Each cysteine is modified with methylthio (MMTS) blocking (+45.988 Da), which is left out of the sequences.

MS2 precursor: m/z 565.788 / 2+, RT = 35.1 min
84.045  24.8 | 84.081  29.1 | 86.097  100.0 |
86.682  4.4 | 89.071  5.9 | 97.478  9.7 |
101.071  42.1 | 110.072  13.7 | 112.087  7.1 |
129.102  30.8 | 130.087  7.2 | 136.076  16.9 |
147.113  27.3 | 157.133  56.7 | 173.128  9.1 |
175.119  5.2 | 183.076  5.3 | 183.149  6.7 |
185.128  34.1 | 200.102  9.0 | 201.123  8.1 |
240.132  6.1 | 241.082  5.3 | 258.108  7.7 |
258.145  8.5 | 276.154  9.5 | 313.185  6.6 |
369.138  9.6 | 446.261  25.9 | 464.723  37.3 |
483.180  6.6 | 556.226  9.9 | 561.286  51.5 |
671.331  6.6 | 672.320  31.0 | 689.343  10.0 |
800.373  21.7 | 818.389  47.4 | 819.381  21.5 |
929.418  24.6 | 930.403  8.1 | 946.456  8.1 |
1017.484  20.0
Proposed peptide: AQLENEIEGK (95%); AQLENEIGEK (5%)
These differ by one swap of neighbours.
Modified residues: none
Calculated monoisotopic mass: 1129.5615 Da
Intensity explained: 51%
Source protein: DNA-directed RNA polymerase III subunit RPC8 (RPC25, P35718)
Protein positions: 172-181
Organism: Saccharomyces cerevisiae
Neutral mass: 1129.561 Da
Stretches of unproven order: A1-Q2, N5-E6, I7-G9
Assigned peaks (top candidate): 84.045 is imm E-H2O; 84.081 is imm K-NH3; 86.097 is imm L/I; 101.071 is imm Q; 129.102 is y1-H2O; 130.087 is y1-NH3; 147.113 is y1; 183.076 is b2-NH3; 200.102 is b2; 313.185 is b3; 446.261 is y4; 671.331 is y6-H2O; 672.320 is y6-NH3; 689.343 is y6; 800.373 is y7-H2O; 818.389 is y7

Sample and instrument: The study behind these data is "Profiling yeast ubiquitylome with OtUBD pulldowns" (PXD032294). Sampled organism(s): Saccharomyces cerevisiae. Yeast grown in YPD to mid-log phase and lysed by cryogrinding with NEM. Lysate was native or urea-denatured, then pulled down with OtUBD or control resin and eluted with glycine pH 2.5. Proteins were MMTS-alkylated, trypsin-digested and analysed by LC-MS/MS on a Q Exactive. Sample details: material: whole cell lysate, affinity pulldown eluate; medium: YPD; time: mid-exponential phase. The peptides come from proteins digested with trypsin. Acquisition was done on Q Exactive.